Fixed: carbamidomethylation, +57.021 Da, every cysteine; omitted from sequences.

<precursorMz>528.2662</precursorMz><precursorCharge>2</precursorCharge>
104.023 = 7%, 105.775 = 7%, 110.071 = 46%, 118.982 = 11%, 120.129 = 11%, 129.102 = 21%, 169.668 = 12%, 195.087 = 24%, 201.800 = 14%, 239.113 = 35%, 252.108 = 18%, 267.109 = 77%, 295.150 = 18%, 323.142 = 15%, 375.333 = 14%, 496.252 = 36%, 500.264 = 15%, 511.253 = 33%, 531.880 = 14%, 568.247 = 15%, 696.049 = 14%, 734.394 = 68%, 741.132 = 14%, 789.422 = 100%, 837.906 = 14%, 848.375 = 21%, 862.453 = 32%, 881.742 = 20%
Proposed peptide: HEPPVPHDK 0.90
Chemical formula: C47H70N14O14 | Calculated mass: 1054.5196 Da | Matched intensity: 43% | Bond coverage: 2 of 8 | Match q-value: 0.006 | Measured neutral mass: 1054.518 Da | Order not fixed by the main ion series: H1-E2, P3-V5, P6-K9
Matched peaks: y7 at 789.422 | b2 at 267.109 | immonium H at 110.071 | y4 at 496.252 | a2 at 239.113 | y1-H2O at 129.102

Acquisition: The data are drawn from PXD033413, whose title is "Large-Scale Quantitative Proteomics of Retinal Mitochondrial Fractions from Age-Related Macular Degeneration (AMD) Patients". Sampled organism(s): Homo sapiens. Conditions of this sample: material: retinal pigment epithelium, organelle-enriched fraction; clinical group: no AMD (Minnesota Grading System stage 1). Cleaved with trypsin. Instrument | Orbitrap Fusion Lumos.